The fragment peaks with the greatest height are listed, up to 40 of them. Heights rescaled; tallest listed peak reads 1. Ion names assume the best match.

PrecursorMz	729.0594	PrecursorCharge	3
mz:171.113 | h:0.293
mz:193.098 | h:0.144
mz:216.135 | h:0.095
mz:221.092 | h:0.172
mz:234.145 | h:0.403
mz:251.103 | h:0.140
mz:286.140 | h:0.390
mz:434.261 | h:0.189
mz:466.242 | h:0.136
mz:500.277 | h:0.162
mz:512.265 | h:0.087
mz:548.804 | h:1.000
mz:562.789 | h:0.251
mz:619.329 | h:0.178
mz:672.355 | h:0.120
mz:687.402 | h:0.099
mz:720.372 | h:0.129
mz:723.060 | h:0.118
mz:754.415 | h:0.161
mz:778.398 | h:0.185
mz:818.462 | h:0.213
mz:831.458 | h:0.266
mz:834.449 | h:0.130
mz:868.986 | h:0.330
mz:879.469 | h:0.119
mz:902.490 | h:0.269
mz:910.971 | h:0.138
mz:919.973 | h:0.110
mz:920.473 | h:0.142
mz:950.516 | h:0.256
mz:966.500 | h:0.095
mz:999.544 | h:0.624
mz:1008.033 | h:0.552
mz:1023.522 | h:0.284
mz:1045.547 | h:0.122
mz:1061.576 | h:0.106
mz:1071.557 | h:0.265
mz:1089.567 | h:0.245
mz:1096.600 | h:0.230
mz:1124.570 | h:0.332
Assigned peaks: [(171.11, "b2"), (216.14, "y2-H2O"), (234.15, "y2"), (286.14, "b3"), (434.26, "y4"), (500.28, "y11++"), (548.80, "y12++"), (619.33, "y14-NH3++"), (672.36, "y20+++"), (687.40, "y7"), (723.06, "parent-H2O+++"), (754.42, "y16++"), (778.40, "b16++"), (818.46, "y17++"), (831.46, "y9"), (834.45, "b7"), (868.99, "y18++"), (902.49, "y10"), (910.97, "b19-H2O++"), (919.97, "b19++"), (920.47, "b19++ isotope"), (950.52, "y19++"), (999.54, "y11"), (1008.03, "y20++"), (1061.58, "a10"), (1071.56, "b10-H2O"), (1089.57, "b10"), (1096.60, "y12")]
Sequence: GIDYTKRPGTPPAGSGPVSLSK 99%
Mods: none | Chemical formula: C96H157N27O31 | Monoisotopic mass: 2184.1539 Da | Mass error: +1.1 ppm | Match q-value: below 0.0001 | Protein match: Tellurium resistance protein terA (Partial) (terA, Q0RDE9) | Residues: 2-23 | Taxon: Frankia alni | Observed mass: 2184.156 Da | Stretches of unproven order: G1-I2, P8-T10, G14-S15, P17-V18, S21-K22

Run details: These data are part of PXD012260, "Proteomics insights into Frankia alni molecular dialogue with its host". The sample comes from Frankia alni ACN14a. Proteomic profiling of the nitrogen-fixing actinobacterium Frankia alni ACN14a to define proteins involved in its molecular dialogue with its actinorhizal plant host. Proteins briefly run into SDS-PAGE, excised as a single band, trypsin-digested; peptides analysed by nanoLC-MS/MS on a Q Exactive HF. The sample: strain: ACN14a. Proteolytic enzyme: trypsin.